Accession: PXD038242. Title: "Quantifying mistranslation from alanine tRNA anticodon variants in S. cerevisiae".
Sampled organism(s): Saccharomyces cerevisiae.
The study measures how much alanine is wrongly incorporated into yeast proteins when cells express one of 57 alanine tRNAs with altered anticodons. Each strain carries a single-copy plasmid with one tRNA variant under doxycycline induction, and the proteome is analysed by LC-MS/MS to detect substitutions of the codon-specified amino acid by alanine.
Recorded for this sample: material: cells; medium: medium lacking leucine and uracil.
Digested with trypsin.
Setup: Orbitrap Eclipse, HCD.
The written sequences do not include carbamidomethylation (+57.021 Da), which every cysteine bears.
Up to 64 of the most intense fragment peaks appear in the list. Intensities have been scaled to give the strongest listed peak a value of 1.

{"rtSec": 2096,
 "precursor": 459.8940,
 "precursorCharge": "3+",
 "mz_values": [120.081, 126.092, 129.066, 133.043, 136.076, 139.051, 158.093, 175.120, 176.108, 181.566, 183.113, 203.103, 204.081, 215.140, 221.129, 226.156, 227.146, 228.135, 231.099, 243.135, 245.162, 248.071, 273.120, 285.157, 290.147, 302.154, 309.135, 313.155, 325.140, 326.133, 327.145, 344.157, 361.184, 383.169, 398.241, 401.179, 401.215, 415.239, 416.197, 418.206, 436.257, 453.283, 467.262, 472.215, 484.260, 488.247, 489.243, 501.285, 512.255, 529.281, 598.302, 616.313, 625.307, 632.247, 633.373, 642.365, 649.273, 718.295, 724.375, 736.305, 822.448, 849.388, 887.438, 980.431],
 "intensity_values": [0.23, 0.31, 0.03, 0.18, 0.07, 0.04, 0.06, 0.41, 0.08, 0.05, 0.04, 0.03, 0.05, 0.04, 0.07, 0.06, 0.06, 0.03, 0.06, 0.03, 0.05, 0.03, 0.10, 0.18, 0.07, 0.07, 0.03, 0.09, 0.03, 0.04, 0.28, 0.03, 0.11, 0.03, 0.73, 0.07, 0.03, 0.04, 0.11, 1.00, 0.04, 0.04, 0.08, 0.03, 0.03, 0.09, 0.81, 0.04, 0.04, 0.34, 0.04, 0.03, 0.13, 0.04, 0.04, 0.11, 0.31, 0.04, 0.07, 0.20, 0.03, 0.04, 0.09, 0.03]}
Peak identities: 175.12 -> y1 | 290.15 -> y2 | 361.18 -> y3 | 418.21 -> y4 | 489.24 -> y5 | 649.27 -> y6 | 325.14 -> y6++ | 736.31 -> y7 | 849.39 -> y8 | 980.43 -> y9 | 228.14 -> b2 | 398.24 -> b3 | 529.28 -> b4 | 642.37 -> b5 | 158.09 -> y1-NH3 | 273.12 -> y2-NH3 | 344.16 -> y3-NH3 | 401.18 -> y4-NH3 | 472.22 -> y5-NH3 | 632.25 -> y6-NH3 | 718.30 -> y7-H2O | 416.20 -> y8-H2O++ | 512.26 -> b4-NH3 | 501.29 -> a4 | 129.07 -> AG internal | 248.07 -> SC internal | 285.16 -> NK[Acetyl] internal | 302.15 -> K[Acetyl]M internal | 415.24 -> K[Acetyl]ML internal | 126.09 -> immonium K(ac)-NH3 | 133.04 -> immonium C(cam)
Best hit: INK[Acetyl]MLSCAGADR (0.98)
PTMs: acetylation on K3
Formula: C55H96N18O19S2
Calculated monoisotopic mass: 1376.6541 Da
Error: +4.4 ppm
Explained intensity: 72%
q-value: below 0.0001
Taxon: Saccharomyces cerevisiae
Stretches of unproven order: I1-N2
Likely interfering peptide: FTEIYVHSPER, charge 3, m/z 459.90; its peaks: 401.22 -> y3 | 488.25 -> y4 | 625.31 -> y5 | 724.38 -> y6 | 887.44 -> y7